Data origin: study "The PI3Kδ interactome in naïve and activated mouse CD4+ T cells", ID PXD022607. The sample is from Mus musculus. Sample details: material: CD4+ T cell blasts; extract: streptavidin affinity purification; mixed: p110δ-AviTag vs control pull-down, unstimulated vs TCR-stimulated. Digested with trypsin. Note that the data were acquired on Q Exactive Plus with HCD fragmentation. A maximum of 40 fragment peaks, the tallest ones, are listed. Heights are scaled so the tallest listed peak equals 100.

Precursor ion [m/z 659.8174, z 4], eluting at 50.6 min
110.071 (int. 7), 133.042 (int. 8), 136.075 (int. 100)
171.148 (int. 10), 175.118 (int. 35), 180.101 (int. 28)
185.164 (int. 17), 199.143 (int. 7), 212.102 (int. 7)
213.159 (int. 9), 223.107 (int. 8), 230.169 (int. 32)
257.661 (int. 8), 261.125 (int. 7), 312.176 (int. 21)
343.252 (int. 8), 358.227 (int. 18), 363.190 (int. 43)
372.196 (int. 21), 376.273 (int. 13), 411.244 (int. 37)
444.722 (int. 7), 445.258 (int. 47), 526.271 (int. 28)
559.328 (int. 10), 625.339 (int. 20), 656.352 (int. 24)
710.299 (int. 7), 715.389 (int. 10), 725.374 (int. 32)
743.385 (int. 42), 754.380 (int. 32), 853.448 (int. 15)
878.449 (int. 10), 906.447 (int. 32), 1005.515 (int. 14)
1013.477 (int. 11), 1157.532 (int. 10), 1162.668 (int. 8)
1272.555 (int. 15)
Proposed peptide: [+229.1629]-QSPNSYVVIM[+15.9949]N[+0.9840]GSC[+57.0215]VEVDVHR
Certainty: 98%
Elemental formula: C108[13C]4H179N30[15N]O38S2
Calculated monoisotopic mass: 2635.2573 Da
Error: -6.4 ppm
Explained intensity: 81%
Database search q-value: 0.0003
Precursor neutral mass: 2635.240 Da
Order not shown by the fragments: P3-N4, V8-I9, G12-S13
Ions assigned: imm(H) at 110.071, imm(C(cam)) at 133.042, imm(Y) at 136.075, internal-VV-CO at 171.148, y1 at 175.118, internal-VI-CO at 185.164, internal-VV at 199.143, internal-PN at 212.102, internal-VI at 213.159, cleaved tag at 230.169, internal-IM[+15.9949] at 261.125, y2 at 312.176, b1 at 358.227, y3 at 411.244, b2 at 445.258, y4 at 526.271, y5 at 625.339, b4 at 656.352, y12++ at 710.299, a5 at 715.389, b5-H2O at 725.374, b5 at 743.385, y6 at 754.380, y7 at 853.448, a6 at 878.449, b6 at 906.447, b7 at 1005.515, y8 at 1013.477, y10 at 1157.532, y11 at 1272.555